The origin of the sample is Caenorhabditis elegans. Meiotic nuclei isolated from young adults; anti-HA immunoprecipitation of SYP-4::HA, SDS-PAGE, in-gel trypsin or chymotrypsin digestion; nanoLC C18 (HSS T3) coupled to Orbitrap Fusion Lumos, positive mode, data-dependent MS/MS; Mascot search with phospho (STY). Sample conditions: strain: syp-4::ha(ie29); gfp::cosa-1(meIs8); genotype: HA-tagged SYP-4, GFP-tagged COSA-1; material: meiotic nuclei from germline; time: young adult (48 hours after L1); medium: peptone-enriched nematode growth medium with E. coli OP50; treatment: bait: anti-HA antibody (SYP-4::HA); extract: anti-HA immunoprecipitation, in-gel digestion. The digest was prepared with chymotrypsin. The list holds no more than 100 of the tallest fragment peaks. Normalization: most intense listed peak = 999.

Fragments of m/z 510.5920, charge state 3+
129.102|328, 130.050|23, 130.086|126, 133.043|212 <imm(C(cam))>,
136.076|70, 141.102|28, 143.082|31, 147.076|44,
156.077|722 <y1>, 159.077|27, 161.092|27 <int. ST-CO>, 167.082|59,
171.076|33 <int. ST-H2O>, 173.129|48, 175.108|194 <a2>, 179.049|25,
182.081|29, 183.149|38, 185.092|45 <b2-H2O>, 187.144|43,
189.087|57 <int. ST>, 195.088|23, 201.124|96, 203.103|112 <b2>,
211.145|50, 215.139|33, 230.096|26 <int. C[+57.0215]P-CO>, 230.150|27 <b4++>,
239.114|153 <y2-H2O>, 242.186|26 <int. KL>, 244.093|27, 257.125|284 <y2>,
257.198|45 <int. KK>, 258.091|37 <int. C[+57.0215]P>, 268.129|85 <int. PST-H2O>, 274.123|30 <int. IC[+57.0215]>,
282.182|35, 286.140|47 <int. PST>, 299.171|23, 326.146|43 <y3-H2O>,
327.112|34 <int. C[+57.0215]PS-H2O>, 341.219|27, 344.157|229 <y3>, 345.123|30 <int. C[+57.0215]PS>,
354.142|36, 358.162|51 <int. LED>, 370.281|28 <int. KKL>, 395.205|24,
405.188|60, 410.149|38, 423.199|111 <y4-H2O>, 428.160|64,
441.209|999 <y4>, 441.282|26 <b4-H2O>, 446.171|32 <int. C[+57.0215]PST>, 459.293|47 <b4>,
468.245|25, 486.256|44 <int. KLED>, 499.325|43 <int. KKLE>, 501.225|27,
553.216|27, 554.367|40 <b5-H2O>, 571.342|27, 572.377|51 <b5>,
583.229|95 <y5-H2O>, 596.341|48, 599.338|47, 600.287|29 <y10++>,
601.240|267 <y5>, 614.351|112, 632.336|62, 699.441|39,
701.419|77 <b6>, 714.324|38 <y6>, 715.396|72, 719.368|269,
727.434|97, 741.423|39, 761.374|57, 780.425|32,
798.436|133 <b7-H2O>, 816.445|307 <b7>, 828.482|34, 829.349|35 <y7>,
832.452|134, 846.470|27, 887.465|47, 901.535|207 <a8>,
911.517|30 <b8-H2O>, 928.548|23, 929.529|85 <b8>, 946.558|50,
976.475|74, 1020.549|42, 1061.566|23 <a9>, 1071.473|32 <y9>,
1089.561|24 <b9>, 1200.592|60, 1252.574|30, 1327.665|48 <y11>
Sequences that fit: {"TTKKLEDIC[+57.0215]PSTH": "almost certain, 99%"}
Mods: carbamidomethylation on C9 | Molecular formula: C64H108N18O23S | Precursor error: -0.9 ppm | Explained intensity: 65% | Bonds covered: 11 of 12 | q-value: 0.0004 | Protein: Eukaryotic translation initiation factor 5A-1 (iff-1, P34563) | Position in protein: 69-81 | Species: Caenorhabditis elegans | Precursor neutral mass: 1528.754 Da | Peptide ends: one end was not made by the enzyme | Order not shown by the fragments: none